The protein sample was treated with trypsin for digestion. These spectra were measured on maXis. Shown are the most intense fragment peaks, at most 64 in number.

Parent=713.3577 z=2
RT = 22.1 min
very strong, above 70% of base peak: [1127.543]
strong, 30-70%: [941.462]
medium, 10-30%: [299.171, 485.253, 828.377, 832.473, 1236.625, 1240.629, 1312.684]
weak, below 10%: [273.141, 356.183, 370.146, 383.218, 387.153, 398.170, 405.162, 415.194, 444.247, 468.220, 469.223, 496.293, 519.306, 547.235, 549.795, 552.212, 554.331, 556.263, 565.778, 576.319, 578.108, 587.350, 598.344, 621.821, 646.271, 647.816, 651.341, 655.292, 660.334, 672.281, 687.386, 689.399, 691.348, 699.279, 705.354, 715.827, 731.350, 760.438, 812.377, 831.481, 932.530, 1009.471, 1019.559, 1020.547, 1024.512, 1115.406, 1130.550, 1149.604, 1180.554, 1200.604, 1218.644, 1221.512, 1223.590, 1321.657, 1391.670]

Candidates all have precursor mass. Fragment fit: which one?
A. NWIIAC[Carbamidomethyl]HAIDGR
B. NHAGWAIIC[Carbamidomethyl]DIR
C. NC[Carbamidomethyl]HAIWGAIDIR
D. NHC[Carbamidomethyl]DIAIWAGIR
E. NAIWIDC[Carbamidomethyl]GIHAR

E (NAIWIDC[Carbamidomethyl]GIHAR). The matched b and y ions number 2 for A, 0 for B, 2 for C, 0 for D and 10 for E.

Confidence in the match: 99%
Peaks accounted for:
y3 383.218
y4 496.293
y7 828.377
y8 941.462
y9 1127.543
y10 1240.629
b3 299.171
b4 485.253
b5 598.344
b10 1180.554
y10-NH3 1223.590
y11-NH3 2+ 647.816
b4-NH3 468.220
Likely interfering peptide: STSESTAALGC[Carbamidomethyl]LVK/2 at m/z 712.36, with b4 405.162, y5 576.319, y6 689.399, y7 760.438, y8 831.481, y9 932.530, y10 1019.559